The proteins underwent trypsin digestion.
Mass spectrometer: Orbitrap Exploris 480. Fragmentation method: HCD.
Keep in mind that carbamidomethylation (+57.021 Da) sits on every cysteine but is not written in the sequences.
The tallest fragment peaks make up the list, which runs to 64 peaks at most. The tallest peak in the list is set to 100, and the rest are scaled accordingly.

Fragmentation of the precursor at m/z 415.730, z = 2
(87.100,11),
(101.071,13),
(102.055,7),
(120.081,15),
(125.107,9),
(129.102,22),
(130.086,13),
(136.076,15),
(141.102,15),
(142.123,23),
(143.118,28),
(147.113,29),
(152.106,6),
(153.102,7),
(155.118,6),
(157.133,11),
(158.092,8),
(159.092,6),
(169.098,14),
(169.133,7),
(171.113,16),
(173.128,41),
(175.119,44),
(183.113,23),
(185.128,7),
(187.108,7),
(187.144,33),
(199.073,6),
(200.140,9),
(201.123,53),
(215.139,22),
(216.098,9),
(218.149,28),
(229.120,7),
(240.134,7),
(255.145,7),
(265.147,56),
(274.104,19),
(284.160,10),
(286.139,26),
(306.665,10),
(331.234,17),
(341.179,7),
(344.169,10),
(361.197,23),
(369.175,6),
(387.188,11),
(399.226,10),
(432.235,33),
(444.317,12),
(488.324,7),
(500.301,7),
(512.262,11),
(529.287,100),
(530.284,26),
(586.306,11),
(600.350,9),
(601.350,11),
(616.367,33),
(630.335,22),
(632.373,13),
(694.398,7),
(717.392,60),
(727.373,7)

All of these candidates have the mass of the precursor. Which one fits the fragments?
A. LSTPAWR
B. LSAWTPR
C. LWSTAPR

LSTPAWR (A). The b and y ions that match come to 8 for A, 3 for B and 1 for C.

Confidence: 99%
Peak assignments: {"y(4)+": 529.287, "y(4)++": 265.147, "b(2)+": 201.123, "y(1)+": 175.119, "a(2)+": 173.128, "y(3)+": 432.235, "int STP": 286.139, "b(2)-H2O+": 183.113, "y(2)+": 361.197, "y(5)+": 630.335, "y(4)-NH3+": 512.262, "y(2)-NH3+": 344.169, "b(3)-H2O+": 284.160, "b(4)+": 399.226, "y(5)-H2O++": 306.665, "y(1)-NH3+": 158.092, "imm W": 159.092}